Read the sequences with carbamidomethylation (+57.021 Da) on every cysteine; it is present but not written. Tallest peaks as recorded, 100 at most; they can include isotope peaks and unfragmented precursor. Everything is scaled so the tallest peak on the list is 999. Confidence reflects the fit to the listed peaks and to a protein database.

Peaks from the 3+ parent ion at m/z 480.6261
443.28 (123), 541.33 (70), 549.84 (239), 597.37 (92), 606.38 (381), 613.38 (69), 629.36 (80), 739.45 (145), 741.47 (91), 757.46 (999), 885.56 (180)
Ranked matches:
  DIINVKP(+15.99)LIDRK (prob. 0.35)
Precursor neutral mass: 1438.856 Da
Fragment annotation: 443.28 y_7++ | 541.33 y_9-NH3++ | 549.84 y_9++ | 597.37 y_10-H2O++ | 606.38 y_10++ | 739.45 y_6-H2O | 757.46 y_6 | 885.56 y_7

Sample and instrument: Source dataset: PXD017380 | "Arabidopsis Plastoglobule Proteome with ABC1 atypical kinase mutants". Sample source (organism): Arabidopsis thaliana. The study asks how loss of ABC1 atypical kinases changes the protein composition of chloroplast plastoglobules and thylakoids in Arabidopsis. Wild type and null mutants abc1k1, abc1k3 and abc1k6 were grown on soil, and plastoglobule and thylakoid proteins were separated on two gels (biological replicates). Each lane was cut into gel slices and analysed by label-free LC-MS/MS. Experimental condition: strain: Col-0; time: 2.5 weeks growth; medium: soil, 16 hour photoperiod. The proteins had been digested by trypsin. Recorded on Q Exactive.